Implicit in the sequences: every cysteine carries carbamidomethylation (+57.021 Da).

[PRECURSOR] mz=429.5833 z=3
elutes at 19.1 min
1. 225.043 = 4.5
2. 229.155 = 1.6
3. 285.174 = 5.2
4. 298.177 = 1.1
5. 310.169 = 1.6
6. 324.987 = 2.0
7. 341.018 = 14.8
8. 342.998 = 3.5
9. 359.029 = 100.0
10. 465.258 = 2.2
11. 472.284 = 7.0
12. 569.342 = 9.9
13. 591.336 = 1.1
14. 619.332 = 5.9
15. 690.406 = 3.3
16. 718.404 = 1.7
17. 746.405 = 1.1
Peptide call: RPGPGPGVPPK[Lactyl]R, probability 0.40; or something unlisted, probability 0.60
Measured neutral mass: 1285.728 Da
Assigned peaks:
1. 225.043 = 4.5 [?]
2. 229.155 = 1.6 [?]
3. 285.174 = 5.2 [y4++]
4. 298.177 = 1.1 [?]
5. 310.169 = 1.6 [b7++]
6. 324.987 = 2.0 [?]
7. 341.018 = 14.8 [?]
8. 342.998 = 3.5 [?]
9. 359.029 = 100.0 [?]
10. 465.258 = 2.2 [b5]
11. 472.284 = 7.0 [y3]
12. 569.342 = 9.9 [y4]
13. 591.336 = 1.1 [a7]
14. 619.332 = 5.9 [b7]
15. 690.406 = 3.3 [a8]
16. 718.404 = 1.7 [b8]
17. 746.405 = 1.1 [?]

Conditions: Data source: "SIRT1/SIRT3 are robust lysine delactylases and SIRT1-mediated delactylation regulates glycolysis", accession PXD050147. Species of origin: Homo sapiens. Protease for the digest: trypsin. Acquisition details: instrument Q Exactive HF, fragmentation HCD.